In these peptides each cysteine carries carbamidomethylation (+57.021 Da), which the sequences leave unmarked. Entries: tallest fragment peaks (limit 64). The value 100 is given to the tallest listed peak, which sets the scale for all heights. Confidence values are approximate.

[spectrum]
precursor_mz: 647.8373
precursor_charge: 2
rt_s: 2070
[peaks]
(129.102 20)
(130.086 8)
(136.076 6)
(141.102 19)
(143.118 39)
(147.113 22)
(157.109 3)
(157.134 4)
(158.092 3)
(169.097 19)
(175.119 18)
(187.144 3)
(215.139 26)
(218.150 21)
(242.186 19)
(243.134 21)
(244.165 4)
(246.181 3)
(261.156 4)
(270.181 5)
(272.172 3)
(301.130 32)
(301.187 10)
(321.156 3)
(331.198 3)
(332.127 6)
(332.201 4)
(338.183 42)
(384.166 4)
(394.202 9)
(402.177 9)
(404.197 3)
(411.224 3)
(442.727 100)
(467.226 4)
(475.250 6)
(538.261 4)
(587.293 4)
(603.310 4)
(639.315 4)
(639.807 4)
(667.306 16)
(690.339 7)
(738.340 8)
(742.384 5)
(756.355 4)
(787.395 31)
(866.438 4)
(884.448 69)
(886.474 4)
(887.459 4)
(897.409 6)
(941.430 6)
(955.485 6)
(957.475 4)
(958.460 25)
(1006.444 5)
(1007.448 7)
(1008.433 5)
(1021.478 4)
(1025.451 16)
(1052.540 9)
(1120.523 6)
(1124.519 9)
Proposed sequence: IEPAPPSQGAEAK
ID confidence: 0.99
Chemical formula: C56H91N15O20
Calculated monoisotopic mass: 1293.6565 Da
Share of listed intensity explained: 52%
Source protein: MARCKS-related protein (MARCKSL1, P49006)
Position in protein: 65-77
Precursor neutral mass: 1293.660 Da
Explained peaks: y1 (147.11), y2 (218.15), y5 (475.25), y6 (603.31), y7 (690.34), y8 (787.40), y8²⁺ (394.20), y9 (884.45), y9²⁺ (442.73), y10 (955.49), y11 (1052.54), b2 (243.13), b4 (411.22), y1-H2O (129.10), y1-NH3 (130.09), y9-H2O (866.44), a2 (215.14), internal PA-CO (141.10), internal PA (169.10), internal PPSQG (467.23), internal PPSQGA (538.26)

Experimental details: Taxon: Homo sapiens. Fragmentation was carried out by HCD.